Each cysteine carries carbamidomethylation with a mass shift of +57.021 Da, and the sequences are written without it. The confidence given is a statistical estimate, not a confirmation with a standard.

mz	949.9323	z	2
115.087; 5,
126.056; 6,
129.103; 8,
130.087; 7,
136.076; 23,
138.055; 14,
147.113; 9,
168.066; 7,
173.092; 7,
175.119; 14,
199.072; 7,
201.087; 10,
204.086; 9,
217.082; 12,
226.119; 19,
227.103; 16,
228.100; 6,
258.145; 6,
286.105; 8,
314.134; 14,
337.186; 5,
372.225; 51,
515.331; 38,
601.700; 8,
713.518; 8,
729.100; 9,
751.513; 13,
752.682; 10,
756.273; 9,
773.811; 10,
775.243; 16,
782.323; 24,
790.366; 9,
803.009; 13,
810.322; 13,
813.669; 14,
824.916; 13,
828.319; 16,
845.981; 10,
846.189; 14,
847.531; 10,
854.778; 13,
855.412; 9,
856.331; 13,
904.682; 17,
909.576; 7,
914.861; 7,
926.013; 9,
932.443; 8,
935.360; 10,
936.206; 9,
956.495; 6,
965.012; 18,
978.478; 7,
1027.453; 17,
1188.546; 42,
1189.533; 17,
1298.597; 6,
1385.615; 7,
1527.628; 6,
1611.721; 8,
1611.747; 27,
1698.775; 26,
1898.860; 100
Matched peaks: y1 +K (147.11), y3 +PQ (372.23), y9 (1027.45), y12 +SAI (1298.60), y15 +PES (1611.75), y16 +S (1698.78), b2 +AE (201.09), b15 (1527.63), y1-H2O (129.10), y1-NH3 (130.09), y2-NH3 (258.15), a2 (173.09), precursor (1898.86)
Call: AESPESSAIESTQSTPQK, carrying a sodium ion in place of a proton (+21.982 Da) at an undetermined site, low, 40%
Measured neutral mass: 1897.850 Da

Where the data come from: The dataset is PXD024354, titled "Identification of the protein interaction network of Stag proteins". Biological source: Homo sapiens. Conditions of this sample: strain: HCT116 RAD21-mAID-mClover OsTIR1; material: chromatin-bound protein immunoprecipitate. Digested with trypsin. Data acquired on Q Exactive. These are deconvoluted peaks, so an ion of higher charge, the precursor included, can appear at its 1+ m/z.